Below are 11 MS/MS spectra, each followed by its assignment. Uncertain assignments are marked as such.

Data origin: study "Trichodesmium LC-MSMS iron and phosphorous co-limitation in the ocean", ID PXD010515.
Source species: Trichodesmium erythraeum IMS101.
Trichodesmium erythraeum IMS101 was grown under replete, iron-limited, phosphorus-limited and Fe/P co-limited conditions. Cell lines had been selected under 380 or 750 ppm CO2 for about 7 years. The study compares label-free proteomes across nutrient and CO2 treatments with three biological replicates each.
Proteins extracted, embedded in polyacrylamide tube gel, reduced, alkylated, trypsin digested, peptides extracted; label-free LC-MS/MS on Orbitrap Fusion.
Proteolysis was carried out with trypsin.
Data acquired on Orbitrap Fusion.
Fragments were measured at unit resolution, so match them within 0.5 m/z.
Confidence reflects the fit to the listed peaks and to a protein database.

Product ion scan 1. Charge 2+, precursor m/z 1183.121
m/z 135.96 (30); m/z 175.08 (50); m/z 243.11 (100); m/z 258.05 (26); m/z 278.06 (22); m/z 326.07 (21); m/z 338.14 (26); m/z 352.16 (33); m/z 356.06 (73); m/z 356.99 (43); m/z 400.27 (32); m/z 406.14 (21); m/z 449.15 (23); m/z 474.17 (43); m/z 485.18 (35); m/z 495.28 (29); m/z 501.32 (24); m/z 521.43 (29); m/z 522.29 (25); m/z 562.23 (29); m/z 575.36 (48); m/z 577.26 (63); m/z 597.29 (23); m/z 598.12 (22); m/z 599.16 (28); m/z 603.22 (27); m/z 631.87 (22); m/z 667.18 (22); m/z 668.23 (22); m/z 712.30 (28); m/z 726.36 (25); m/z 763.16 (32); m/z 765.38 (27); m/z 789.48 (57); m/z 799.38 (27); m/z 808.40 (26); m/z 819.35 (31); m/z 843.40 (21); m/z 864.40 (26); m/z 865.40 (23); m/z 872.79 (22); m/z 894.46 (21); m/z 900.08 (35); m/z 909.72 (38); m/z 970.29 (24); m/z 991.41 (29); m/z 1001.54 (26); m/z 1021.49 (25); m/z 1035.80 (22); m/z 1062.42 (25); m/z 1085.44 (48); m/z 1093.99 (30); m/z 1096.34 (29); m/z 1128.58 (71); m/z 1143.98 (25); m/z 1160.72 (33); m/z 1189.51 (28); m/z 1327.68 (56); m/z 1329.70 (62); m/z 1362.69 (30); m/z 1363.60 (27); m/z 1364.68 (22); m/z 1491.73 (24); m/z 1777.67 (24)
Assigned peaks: 175.08 -> y1 | 474.17 -> y4 | 575.36 -> y5 | 789.48 -> y7 | 1160.72 -> y10 | 1362.69 -> y12 | 243.11 -> b2 | 356.06 -> b3 | 338.14 -> b3-H2O | 1085.44 -> b9-H2O | 135.96 -> imm. Y | 1363.60 -> y12 isotope
Top hit: LEIIELYQTTQENTITLADR as its M+1 isotope (confidence 0.90)
Observed mass: 2364.227 Da (M+1 peak)

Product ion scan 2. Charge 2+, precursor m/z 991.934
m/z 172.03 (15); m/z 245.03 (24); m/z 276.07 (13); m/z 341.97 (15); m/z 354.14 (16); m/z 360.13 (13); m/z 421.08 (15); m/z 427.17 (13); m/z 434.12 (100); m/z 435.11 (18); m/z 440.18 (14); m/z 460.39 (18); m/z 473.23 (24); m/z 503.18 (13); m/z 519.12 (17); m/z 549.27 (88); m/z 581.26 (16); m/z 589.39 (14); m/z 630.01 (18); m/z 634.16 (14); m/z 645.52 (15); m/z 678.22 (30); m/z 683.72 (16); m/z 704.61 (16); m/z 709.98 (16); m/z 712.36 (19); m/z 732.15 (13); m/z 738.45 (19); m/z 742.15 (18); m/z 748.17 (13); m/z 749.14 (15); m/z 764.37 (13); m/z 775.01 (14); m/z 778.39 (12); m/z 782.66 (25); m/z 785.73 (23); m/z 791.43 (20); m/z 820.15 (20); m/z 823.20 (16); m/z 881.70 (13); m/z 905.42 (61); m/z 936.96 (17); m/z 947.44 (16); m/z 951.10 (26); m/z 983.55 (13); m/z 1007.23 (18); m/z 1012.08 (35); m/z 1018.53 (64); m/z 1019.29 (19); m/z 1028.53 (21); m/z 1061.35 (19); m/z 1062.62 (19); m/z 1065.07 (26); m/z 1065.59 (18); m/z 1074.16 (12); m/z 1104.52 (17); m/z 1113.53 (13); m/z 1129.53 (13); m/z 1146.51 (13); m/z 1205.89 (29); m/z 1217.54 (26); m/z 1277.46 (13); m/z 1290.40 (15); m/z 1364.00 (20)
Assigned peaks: 276.07 -> y2 | 434.12 -> y4 | 549.27 -> y5 | 678.22 -> y6 | 791.43 -> y7 | 905.42 -> y8 | 1018.53 -> y9 | 1146.51 -> y10 | 1217.54 -> y11 | 360.13 -> y3-NH3 | 1129.53 -> y10-NH3 | 519.12 -> b4-NH3 | 634.16 -> b5-NH3 | 748.17 -> b6-H2O | 749.14 -> b6-NH3 | 820.15 -> b7-NH3 | 947.44 -> b8-H2O | 1061.35 -> b9-NH3 | 435.11 -> y4 isotope
Top hit: QYDEDDAQLNLEN[+0.9840]GTTR (confidence 0.98)
Observed mass: 1981.853 Da

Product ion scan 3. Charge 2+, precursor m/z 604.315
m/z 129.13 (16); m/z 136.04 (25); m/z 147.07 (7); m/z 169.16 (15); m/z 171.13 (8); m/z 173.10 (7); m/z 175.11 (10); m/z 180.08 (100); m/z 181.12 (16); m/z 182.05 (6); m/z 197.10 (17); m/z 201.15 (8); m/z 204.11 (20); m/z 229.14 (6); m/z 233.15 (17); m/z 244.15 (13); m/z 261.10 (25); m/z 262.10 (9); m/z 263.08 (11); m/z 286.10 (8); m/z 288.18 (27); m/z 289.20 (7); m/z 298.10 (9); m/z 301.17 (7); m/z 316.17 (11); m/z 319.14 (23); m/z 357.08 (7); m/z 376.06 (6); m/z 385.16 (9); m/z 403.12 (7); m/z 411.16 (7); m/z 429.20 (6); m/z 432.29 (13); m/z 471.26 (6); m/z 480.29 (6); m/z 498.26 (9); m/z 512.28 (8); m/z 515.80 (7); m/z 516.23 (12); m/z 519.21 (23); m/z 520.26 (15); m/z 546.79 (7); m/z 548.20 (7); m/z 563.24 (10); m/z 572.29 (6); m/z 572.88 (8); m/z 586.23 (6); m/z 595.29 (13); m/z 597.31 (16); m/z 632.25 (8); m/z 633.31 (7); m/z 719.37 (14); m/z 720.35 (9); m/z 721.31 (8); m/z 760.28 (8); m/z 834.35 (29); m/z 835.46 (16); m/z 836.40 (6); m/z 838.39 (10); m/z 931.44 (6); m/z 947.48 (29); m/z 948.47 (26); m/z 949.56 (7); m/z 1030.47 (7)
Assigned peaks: 147.07 -> y1 | 204.11 -> y2 | 319.14 -> y3 | 432.29 -> y4 | 519.21 -> y5 | 632.25 -> y6 | 719.37 -> y7 | 834.35 -> y8 | 947.48 -> y9 | 261.10 -> b2 | 129.13 -> y1-H2O | 301.17 -> y3-H2O | 471.26 -> b4-H2O | 233.15 -> a2 | 595.29 -> prec-H2O(2+) | 835.46 -> y8 isotope
Top hit: LM[+15.9949]IDSISLN[+0.9840]GK (confidence 0.99)
Observed mass: 1206.615 Da

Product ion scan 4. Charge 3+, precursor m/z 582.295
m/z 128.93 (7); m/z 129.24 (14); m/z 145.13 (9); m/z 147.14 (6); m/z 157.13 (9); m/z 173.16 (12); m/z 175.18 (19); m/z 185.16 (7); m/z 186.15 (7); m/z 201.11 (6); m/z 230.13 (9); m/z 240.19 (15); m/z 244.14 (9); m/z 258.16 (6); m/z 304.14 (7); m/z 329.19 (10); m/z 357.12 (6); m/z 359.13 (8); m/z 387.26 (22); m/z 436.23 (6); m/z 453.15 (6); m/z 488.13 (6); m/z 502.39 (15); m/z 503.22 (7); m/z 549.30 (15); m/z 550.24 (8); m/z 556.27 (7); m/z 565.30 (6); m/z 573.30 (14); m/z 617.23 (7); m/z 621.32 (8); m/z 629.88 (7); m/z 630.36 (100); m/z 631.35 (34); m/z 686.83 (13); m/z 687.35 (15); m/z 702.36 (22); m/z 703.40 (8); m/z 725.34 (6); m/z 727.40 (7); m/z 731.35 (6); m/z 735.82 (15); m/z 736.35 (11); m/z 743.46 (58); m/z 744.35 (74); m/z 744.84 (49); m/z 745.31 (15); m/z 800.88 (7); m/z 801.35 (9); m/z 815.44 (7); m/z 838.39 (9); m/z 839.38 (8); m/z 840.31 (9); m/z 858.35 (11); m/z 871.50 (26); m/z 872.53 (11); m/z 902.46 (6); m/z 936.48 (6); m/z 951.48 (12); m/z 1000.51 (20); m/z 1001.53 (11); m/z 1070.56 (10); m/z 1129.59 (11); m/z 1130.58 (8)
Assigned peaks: 175.18 -> y1 | 387.26 -> y3 | 573.30 -> y5 | 630.36 -> y6 | 743.46 -> y7 | 871.50 -> y8 | 436.23 -> y8(2+) | 1000.51 -> y9 | 1129.59 -> y10 | 565.30 -> y10(2+) | 629.88 -> y11(2+) | 687.35 -> y12(2+) | 744.35 -> y13(2+) | 801.35 -> y14(2+) | 145.13 -> b2 | 258.16 -> b3 | 244.14 -> b5(2+) | 736.35 -> b14(2+) | 157.13 -> y1-H2O | 725.34 -> y7-H2O | 240.19 -> b3-H2O | 549.30 -> b10-H2O(2+) | 230.13 -> a3 | 621.32 -> y11-NH3(2+) or y11-H2O(2+) | 631.35 -> y6 isotope | 872.53 -> y8 isotope | 1001.53 -> y9 isotope | 1130.58 -> y10 isotope
Top hit: GSLNN[+0.9840]EEEKIGADIVR (confidence 0.55) or GSLN[+0.9840]NEEEKIGADIVR (confidence 0.40)
The doubt is over which residue is modified.
Observed mass: 1743.863 Da

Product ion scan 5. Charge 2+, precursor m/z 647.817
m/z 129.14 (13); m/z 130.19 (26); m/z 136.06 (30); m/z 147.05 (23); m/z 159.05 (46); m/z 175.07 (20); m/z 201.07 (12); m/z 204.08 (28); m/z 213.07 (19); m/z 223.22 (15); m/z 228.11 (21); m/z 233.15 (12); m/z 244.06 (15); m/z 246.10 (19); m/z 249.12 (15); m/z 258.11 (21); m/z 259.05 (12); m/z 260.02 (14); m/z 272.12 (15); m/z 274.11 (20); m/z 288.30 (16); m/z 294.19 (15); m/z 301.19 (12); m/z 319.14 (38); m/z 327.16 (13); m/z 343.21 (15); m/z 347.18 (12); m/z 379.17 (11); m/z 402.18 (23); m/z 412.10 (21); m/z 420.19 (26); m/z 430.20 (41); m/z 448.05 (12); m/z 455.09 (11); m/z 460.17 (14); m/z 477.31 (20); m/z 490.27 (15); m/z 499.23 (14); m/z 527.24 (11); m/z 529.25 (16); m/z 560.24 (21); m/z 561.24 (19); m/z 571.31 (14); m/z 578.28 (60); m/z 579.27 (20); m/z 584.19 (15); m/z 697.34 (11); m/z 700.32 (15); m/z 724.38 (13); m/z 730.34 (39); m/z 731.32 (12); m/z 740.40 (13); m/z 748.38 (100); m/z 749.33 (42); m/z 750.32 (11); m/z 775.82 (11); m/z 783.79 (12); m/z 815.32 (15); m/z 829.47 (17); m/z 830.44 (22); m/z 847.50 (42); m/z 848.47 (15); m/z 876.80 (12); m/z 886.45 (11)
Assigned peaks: 204.08 -> y2 | 319.14 -> y3 | 420.19 -> y4 | 477.31 -> y5 | 578.28 -> y6 | 748.38 -> y8 | 847.50 -> y9 | 175.07 -> b2 | 448.05 -> b4 | 129.14 -> y1-H2O | 301.19 -> y3-H2O | 402.18 -> y4-H2O | 460.17 -> y5-NH3 | 560.24 -> y6-H2O | 829.47 -> y9-H2O | 830.44 -> y9-NH3 | 244.06 -> b3-H2O | 430.20 -> b4-H2O | 529.25 -> b5-H2O | 147.05 -> a2 or y1 | 159.05 -> imm. W | 579.27 -> y6 isotope | 749.33 -> y8 isotope | 848.47 -> y9 isotope
Top hit: SSSWVGITGTN[+0.9840]GK (confidence 0.98)
Observed mass: 1293.619 Da

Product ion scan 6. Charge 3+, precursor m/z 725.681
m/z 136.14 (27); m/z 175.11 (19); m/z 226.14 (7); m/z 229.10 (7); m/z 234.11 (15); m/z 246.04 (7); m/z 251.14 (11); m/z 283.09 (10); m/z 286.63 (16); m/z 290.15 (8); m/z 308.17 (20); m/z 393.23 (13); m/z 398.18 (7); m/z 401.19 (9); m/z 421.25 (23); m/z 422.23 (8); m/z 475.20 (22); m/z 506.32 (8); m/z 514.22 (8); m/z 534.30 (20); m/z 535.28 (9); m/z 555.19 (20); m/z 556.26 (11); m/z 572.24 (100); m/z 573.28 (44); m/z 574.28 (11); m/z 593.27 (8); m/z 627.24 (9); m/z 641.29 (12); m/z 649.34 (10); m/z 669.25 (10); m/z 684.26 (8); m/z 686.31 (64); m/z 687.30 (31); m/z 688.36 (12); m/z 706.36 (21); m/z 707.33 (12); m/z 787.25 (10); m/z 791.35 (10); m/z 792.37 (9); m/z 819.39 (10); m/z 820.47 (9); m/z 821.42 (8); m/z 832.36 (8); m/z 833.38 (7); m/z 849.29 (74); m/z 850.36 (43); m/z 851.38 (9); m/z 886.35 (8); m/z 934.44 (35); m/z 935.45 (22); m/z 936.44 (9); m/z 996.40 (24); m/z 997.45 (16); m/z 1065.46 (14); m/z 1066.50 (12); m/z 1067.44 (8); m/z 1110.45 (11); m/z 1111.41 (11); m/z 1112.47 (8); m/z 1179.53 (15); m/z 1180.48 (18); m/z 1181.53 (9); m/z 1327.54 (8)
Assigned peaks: 175.11 -> y1 | 290.15 -> y2 | 475.20 -> y4 | 572.24 -> y5 | 286.63 -> y5(2+) | 686.31 -> y6 | 849.29 -> y7 | 996.40 -> y8 | 1110.45 -> y9 | 251.14 -> b2 | 308.17 -> b3 | 421.25 -> b4 | 534.30 -> b5 | 649.34 -> b6 | 706.36 -> b7 | 819.39 -> b8 | 1065.46 -> b10 | 1179.53 -> b11 | 886.35 -> b16(2+) | 229.10 -> y4-H2O(2+) | 555.19 -> y5-NH3 | 669.25 -> y6-NH3 | 832.36 -> y7-NH3 | 393.23 -> a4 | 506.32 -> a5 | 934.44 -> b9 or y16(2+) | 136.14 -> imm. Y | 422.23 -> b4 isotope | 535.28 -> b5 isotope | 573.28 -> y5 isotope | 687.30 -> y6 isotope | 707.33 -> b7 isotope | 850.36 -> y7 isotope | 997.45 -> y8 isotope | 1066.50 -> b10 isotope
Top hit: LHGILN[+0.9840]GIDMNFYNPANDR (confidence 0.98)
Observed mass: 2174.021 Da

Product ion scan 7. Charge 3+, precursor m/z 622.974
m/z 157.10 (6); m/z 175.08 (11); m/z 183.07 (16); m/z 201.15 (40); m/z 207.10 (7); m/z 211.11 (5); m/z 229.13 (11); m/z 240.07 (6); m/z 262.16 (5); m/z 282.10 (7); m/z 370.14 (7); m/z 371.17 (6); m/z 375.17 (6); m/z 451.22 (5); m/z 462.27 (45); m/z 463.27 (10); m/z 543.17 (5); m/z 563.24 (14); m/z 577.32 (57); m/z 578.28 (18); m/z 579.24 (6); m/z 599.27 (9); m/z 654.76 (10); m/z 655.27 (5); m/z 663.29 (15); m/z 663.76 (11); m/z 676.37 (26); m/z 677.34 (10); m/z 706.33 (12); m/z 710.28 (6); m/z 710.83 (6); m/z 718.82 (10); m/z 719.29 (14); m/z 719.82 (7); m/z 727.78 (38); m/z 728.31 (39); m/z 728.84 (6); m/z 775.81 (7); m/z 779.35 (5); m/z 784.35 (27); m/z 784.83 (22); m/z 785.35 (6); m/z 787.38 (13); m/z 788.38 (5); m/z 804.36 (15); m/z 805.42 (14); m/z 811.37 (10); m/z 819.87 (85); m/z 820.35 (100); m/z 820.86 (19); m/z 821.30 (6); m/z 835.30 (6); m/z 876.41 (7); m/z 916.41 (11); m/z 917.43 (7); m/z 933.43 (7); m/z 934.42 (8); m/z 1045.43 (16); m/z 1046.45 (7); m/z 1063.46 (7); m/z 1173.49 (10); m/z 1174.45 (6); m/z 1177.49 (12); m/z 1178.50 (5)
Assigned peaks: 175.08 -> y1 | 262.16 -> y2 | 375.17 -> y3 | 462.27 -> y4 | 577.32 -> y5 | 676.37 -> y6 | 804.36 -> y7 | 933.43 -> y8 | 599.27 -> y10(2+) | 663.29 -> y11(2+) | 728.31 -> y12(2+) | 784.35 -> y13(2+) | 820.35 -> y14(2+) | 229.13 -> b2 | 934.42 -> b8 | 1063.46 -> b9 | 157.10 -> y1-H2O | 787.38 -> y7-NH3 | 718.82 -> y12-H2O(2+) | 211.11 -> b2-H2O | 282.10 -> b3-H2O | 1045.43 -> b9-H2O | 1173.49 -> b10-H2O | 201.15 -> a2 | 654.76 -> y11-NH3(2+) or y11-H2O(2+) | 811.37 -> y14-NH3(2+) or y14-H2O(2+) | 916.41 -> b8-H2O or y8-NH3 | 463.27 -> y4 isotope | 578.28 -> y5 isotope | 677.34 -> y6 isotope | 788.38 -> y7-NH3 isotope | 1174.45 -> b10-H2O isotope
Top hit: EVALEQLEEQVDSLSR with a sodium ion in place of a proton (+21.982 Da); the site is not settled (confidence 0.90)
Observed mass: 1865.900 Da

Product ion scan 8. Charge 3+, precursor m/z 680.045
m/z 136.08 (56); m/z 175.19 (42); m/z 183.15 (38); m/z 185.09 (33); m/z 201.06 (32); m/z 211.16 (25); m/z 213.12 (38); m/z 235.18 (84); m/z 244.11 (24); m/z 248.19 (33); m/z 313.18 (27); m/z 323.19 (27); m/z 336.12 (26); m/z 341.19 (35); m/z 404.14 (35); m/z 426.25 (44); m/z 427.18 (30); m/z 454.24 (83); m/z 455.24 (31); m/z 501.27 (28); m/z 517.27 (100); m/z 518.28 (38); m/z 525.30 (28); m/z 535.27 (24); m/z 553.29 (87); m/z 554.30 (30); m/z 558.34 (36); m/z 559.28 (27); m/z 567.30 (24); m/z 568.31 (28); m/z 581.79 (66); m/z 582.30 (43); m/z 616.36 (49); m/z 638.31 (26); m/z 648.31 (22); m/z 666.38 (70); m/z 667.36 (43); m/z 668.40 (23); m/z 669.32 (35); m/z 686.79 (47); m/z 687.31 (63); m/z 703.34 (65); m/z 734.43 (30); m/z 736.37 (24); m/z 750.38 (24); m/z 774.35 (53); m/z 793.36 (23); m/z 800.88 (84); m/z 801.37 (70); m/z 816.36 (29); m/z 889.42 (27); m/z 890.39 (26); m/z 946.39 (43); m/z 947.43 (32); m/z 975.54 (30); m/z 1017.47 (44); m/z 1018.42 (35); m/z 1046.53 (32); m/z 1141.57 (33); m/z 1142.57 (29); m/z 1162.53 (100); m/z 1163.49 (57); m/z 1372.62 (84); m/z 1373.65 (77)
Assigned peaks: 248.19 -> y2 | 404.14 -> y4 | 501.27 -> y5 | 558.34 -> y6 | 1162.53 -> y11 | 581.79 -> y11(2+) | 638.31 -> y12(2+) | 1372.62 -> y13 | 687.31 -> y13(2+) | 736.37 -> y14(2+) | 793.36 -> y15(2+) | 211.16 -> b2 | 454.24 -> b5 | 567.30 -> b6 | 666.38 -> b7 | 946.39 -> b19(2+) | 648.31 -> b7-H2O | 183.15 -> a2 | 455.24 -> b5 isotope | 1163.49 -> y11 isotope | 1373.65 -> y13 isotope
Top hit: IPGSVLVPLPDIEQGPGVTK with a sodium ion in place of a proton (+21.982 Da) (unlocalised) (confidence 0.90)
Observed mass: 2037.113 Da

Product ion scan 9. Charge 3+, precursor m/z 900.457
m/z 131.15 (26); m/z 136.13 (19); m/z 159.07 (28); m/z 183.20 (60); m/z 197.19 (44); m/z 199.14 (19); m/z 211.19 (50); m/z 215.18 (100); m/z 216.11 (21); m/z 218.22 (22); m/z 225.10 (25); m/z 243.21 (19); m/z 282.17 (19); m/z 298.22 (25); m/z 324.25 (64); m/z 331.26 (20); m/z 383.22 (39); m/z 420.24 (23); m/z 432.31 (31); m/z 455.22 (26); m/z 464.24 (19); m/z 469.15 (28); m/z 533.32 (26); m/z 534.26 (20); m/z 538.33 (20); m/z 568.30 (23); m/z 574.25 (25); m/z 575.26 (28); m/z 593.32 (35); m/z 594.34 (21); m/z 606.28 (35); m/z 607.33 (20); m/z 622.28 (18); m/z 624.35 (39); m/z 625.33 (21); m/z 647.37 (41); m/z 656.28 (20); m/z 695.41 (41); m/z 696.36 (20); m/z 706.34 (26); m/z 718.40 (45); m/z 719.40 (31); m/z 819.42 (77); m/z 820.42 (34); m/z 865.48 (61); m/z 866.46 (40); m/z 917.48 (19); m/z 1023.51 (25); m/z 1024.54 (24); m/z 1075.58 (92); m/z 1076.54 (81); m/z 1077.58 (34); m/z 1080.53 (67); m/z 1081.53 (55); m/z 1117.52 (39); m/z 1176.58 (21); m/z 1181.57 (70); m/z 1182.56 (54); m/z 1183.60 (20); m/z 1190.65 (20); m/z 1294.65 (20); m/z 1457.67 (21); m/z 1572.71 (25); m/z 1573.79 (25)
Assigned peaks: 624.35 -> y6 | 695.41 -> y7 | 865.48 -> y9 | 1075.58 -> y11 | 538.33 -> y11(2+) | 1176.58 -> y12 | 622.28 -> b6 | 917.48 -> b18(2+) | 420.24 -> y4 or b4 | 136.13 -> imm. Y | 625.33 -> y6 isotope | 696.36 -> y7 isotope | 866.46 -> y9 isotope
Top hit: GYAQAMIC[+57.0215]GGTESPVTPLGLAGFSSVK as its M+1 isotope (confidence 0.90)
Observed mass: 2698.349 Da (M+1 peak)

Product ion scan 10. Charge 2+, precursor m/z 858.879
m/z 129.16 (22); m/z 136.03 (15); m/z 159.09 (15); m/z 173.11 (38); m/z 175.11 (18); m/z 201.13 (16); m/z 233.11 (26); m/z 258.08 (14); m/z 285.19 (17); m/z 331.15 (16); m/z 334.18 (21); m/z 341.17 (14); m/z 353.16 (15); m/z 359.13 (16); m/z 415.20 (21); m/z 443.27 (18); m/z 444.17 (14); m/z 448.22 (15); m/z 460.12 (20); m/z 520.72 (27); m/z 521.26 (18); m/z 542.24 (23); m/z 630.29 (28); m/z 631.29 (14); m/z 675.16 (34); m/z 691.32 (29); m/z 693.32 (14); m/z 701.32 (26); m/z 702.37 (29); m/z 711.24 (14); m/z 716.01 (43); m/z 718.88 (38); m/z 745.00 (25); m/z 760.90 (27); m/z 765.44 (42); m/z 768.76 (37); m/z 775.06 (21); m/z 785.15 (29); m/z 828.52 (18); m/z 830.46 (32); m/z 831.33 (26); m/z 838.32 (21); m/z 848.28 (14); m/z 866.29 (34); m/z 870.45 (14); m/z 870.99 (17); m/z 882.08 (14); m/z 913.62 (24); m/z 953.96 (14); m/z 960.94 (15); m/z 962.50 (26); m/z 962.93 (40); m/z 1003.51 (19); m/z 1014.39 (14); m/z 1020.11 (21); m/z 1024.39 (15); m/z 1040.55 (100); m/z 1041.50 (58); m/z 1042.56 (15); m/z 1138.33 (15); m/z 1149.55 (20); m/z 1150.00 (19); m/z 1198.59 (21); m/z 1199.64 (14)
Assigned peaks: 448.22 -> y4 | 691.32 -> y7 | 838.32 -> y8 | 1024.39 -> y9 | 1138.33 -> y10 | 693.32 -> b6 | 129.16 -> y1-H2O | 233.11 -> b2-H2O | 334.18 -> b3-H2O | 675.16 -> b6-H2O | 159.09 -> imm. W
Top hit: YSTVQNWFAGDEN[+0.9840]GK (confidence 0.60)
Observed mass: 1715.743 Da

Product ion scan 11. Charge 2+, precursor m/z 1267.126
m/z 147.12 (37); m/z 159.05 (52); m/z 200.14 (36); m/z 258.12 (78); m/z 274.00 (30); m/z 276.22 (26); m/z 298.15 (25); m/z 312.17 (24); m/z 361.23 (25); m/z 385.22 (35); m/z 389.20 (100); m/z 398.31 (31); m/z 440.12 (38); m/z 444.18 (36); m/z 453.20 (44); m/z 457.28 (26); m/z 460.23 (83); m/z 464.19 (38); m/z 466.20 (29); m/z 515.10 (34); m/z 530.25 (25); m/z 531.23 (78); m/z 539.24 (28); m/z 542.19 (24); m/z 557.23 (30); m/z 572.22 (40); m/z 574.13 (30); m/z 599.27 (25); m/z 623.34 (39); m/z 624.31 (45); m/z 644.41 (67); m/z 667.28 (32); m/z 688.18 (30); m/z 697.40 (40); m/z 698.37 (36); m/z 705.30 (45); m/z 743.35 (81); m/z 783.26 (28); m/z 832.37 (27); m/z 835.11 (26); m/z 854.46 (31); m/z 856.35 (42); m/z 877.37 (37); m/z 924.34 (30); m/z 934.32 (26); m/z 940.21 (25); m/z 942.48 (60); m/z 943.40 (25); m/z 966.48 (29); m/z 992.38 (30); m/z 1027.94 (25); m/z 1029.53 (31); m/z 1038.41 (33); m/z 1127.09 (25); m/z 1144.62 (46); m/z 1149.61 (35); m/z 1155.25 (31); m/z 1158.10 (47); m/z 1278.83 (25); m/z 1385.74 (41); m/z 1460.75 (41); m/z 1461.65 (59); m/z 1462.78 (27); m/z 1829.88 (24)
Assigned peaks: 147.12 -> y1 | 389.20 -> y3 | 460.23 -> y4 | 531.23 -> y5 | 644.41 -> y6 | 743.35 -> y7 | 942.48 -> y9 | 1029.53 -> y10 | 623.34 -> y12(2+) | 1460.75 -> y14 | 705.30 -> b6 | 258.12 -> b3-H2O | 444.18 -> b4-H2O | 572.22 -> b5-H2O | 688.18 -> b6-NH3 | 276.22 -> y2 or b3 | 1027.94 -> y20-H2O(2+) or y20-NH3(2+) | 159.05 -> imm. W
Top hit: TSSWQN[+0.9840]GPTISETNSAQVLAALEK (confidence 0.90)
Observed mass: 2532.237 Da